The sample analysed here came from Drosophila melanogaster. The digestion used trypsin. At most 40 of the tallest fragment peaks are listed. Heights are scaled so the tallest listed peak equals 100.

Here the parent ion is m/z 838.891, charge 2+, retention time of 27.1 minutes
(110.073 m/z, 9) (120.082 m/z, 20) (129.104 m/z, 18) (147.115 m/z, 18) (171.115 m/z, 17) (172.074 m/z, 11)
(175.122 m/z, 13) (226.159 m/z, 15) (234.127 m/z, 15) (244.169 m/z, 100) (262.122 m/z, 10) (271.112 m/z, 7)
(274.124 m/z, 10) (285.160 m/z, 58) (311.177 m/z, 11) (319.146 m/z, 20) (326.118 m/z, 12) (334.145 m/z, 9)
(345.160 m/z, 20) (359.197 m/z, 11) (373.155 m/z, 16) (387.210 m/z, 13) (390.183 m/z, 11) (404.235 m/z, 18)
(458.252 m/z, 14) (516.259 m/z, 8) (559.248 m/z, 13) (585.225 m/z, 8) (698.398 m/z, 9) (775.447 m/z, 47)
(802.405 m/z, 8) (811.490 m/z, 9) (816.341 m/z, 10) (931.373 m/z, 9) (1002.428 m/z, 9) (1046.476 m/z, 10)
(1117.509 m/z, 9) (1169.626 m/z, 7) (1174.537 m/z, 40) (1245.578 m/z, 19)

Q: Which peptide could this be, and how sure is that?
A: LGNFAGAEDTENVDPK, 99%

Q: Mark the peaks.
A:
147.115 → y1
244.169 → y2
359.197 → y3
802.405 → y7
1046.476 → y9
1117.509 → y10
1174.537 → y11
1245.578 → y12
171.115 → b2
285.160 → b3
129.104 → y1-H2O
226.159 → y2-H2O
172.074 → int GN
234.127 → int NF-CO
262.122 → int NF
319.146 → int GNF
390.183 → int GNFA
120.082 → imm. F